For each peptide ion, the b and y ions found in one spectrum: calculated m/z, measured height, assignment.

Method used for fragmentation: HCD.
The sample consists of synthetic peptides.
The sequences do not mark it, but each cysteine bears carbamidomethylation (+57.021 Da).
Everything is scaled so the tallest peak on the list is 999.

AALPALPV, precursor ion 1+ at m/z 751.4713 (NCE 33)
143.081	20	b2
215.139	519	y2
256.166	150	b3
328.223	100	y3
353.218	300	b4
424.255	999	b5
496.313	160	y5
537.340	260	b6

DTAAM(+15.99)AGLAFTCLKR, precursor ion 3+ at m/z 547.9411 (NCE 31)
175.119	609	y1
217.082	519	b2
288.119	270	b3
303.214	120	y2
339.192	90	y5^2
359.156	200	b4
412.726	150	y6^2
416.298	90	y3
448.245	330	y7^2
504.787	150	y8^2
533.297	639	y9^2
568.816	999	y10^2
576.329	250	y4
642.334	909	y11^2
677.376	450	y5
677.852	679	y12^2
713.371	549	y13^2
824.445	559	y6
895.482	689	y7
1008.566	140	y8
1065.587	320	y9
1136.625	280	y10

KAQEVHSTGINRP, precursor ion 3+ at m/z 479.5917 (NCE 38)
110.071	999	H immonium
116.071	180	y1
347.188	110	b6^2
386.215	120	y3
390.704	50	b7^2
441.227	240	b8^2
457.241	40	b4
499.299	70	y4
556.309	529	b5
654.836	60	y12^2
657.368	370	y6
744.400	729	y7
881.448	290	b8
980.527	90	y9
1109.570	50	y10